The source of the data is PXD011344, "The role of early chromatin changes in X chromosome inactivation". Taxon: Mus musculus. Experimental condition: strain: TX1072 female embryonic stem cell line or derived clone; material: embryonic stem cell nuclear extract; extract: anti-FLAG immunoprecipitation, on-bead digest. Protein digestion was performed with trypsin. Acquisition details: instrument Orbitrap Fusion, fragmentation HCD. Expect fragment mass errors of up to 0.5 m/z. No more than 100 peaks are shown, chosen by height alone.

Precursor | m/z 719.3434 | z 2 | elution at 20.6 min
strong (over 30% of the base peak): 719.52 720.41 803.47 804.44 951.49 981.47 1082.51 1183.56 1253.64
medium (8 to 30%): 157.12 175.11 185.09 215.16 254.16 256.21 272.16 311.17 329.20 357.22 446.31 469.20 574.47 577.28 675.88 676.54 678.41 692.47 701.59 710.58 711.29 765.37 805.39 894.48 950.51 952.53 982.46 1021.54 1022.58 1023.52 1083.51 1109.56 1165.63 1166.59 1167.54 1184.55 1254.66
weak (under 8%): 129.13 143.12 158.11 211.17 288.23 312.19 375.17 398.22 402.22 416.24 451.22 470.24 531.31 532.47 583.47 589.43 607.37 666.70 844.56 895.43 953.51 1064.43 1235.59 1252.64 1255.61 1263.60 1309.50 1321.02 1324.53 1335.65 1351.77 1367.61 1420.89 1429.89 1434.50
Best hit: LAMTASSENGFGPR (strong, 90%)
Mods: none
Monoisotopic mass: 1436.6718 Da
Precursor mass error: +0.3 ppm
Explained intensity: 24%
Bonds covered: 6 of 13
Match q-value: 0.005
Organism: Mus musculus
Annotated peaks:
1253.64 → y(12)
185.09 → b(2)
1166.59 → b(12)
157.12 → y(1)-H2O or a(2)
710.58 → precursor-H2O++
950.51 → y(9)
175.11 → y(1)
1109.56 → b(11)
1254.66 → y(12) isotope
1167.54 → b(12) isotope
1021.54 → y(10)
329.20 → y(3)
311.17 → y(3)-H2O
254.16 → y(2)-H2O
272.16 → y(2)
288.23 → a(3)
1263.60 → b(13)